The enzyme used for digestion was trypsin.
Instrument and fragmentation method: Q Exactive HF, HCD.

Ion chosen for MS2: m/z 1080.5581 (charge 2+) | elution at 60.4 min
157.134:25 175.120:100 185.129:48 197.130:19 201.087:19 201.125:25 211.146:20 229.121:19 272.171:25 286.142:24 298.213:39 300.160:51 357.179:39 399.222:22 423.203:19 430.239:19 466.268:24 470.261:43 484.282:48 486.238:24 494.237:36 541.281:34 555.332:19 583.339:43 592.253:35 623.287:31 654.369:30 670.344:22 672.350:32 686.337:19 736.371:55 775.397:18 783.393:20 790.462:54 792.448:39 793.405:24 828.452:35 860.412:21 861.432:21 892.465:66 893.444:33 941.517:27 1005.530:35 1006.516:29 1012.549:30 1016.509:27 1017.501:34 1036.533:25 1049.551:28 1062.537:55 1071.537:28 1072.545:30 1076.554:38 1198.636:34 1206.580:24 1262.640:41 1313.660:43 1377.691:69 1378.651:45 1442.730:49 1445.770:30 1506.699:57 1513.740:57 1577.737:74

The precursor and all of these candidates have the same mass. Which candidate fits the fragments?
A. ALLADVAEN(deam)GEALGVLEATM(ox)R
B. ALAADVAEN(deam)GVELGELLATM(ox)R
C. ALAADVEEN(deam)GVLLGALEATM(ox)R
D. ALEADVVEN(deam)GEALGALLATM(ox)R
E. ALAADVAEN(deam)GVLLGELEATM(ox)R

A, ALLADVAEN(deam)GEALGVLEATM(ox)R. The b and y ion matches total 15 for A, 4 for B, 7 for C, 4 for D and 6 for E.

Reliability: almost certain, 99%
What each peak is: {"a(2)": 157.134, "y(1)": 175.120, "b(2)": 185.129, "int(ADV)": 286.142, "b(3)": 298.213, "int(ADVA)": 357.179, "int(LADV)": 399.222, "y(3)": 423.203, "y(4)-CH4SO": 430.239, "b(5)-H2O": 466.268, "b(5)": 484.282, "y(4)": 494.237, "b(6)": 583.339, "y(5)": 623.287, "y(6)": 736.371, "y(8)": 892.465, "y(9)": 1005.530, "y(20)-NH3 2+": 1036.533, "precursor-H2O 2+": 1071.537, "y(12)": 1262.640, "y(13)": 1377.691, "y(14)": 1506.699, "y(15)": 1577.737}